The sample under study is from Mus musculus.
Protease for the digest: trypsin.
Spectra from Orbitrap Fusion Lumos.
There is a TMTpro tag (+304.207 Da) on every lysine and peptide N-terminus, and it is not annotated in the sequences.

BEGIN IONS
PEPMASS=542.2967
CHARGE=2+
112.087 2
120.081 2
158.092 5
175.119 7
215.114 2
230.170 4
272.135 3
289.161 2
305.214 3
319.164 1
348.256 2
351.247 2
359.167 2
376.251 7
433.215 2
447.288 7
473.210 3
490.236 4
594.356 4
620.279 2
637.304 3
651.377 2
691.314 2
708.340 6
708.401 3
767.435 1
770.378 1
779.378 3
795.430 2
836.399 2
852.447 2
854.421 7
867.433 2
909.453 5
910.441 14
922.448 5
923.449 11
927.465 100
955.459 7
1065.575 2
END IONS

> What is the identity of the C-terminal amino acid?
Arginine (R).

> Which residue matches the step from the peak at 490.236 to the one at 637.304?
The gap is 147.068, which matches phenylalanine (F), residue mass 147.068.

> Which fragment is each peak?
* 175.119 = y1
* 289.161 = y3
* 433.215 = y5
* 490.236 = y6
* 637.304 = y7
* 708.340 = y8
* 376.251 = b1
* 447.288 = b2
* 594.356 = b3
* 651.377 = b4
* 708.401 = b5
* 795.430 = b6
* 852.447 = b7
* 158.092 = y1-NH3
* 215.114 = y2-NH3
* 272.135 = y3-NH3
* 359.167 = y4-NH3
* 473.210 = y6-NH3
* 620.279 = y7-NH3
* 691.314 = y8-NH3
* 348.256 = a1
* 767.435 = a6
* 112.087 = immonium R-NH3
* 120.081 = immonium F
* 305.214 = intact tag

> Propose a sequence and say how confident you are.
- AAFGGSGGR [firm, 99%]

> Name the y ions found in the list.
y1, y3, y5, y6, y7 and y8.

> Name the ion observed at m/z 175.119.
The signal at m/z 175.119 corresponds to y1, namely the last residue (R), charge 1+.